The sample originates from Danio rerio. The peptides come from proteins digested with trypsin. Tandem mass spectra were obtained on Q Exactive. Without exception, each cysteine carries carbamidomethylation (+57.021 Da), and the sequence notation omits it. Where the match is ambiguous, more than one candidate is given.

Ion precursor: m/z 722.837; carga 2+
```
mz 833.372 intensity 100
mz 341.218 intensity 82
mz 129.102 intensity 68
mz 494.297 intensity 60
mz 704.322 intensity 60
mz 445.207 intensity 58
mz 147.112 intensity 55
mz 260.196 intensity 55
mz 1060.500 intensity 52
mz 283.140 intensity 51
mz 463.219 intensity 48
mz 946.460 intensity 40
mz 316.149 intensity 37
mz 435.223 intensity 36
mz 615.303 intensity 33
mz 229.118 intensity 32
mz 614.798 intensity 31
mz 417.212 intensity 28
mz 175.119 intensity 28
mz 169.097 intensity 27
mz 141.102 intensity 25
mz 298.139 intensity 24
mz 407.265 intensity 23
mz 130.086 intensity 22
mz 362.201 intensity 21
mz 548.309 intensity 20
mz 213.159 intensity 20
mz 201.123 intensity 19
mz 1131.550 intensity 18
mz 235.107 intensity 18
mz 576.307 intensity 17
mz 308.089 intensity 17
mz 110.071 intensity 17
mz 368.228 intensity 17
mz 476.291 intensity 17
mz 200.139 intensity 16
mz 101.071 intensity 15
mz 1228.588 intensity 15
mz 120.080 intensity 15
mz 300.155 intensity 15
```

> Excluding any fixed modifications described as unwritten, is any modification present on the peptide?
No, there is none to report.

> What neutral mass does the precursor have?
(m/z − 1.00728) × 2 = 1443.659 Da.

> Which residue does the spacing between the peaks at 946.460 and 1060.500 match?
For a gap of 114.040, the match is asparagine (N), with residue mass 114.043.

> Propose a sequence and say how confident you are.
TDPANIEGNAESAR (prob. 0.99)

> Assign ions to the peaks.
833.372,y8
445.207,y4-NH3
1060.500,y10
283.140,int PAN
946.460,y9
615.303,y12 2+ isotope
614.798,y12 2+
175.119,y1
1228.588,y12
300.155,int IEG

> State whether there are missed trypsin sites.
Zero.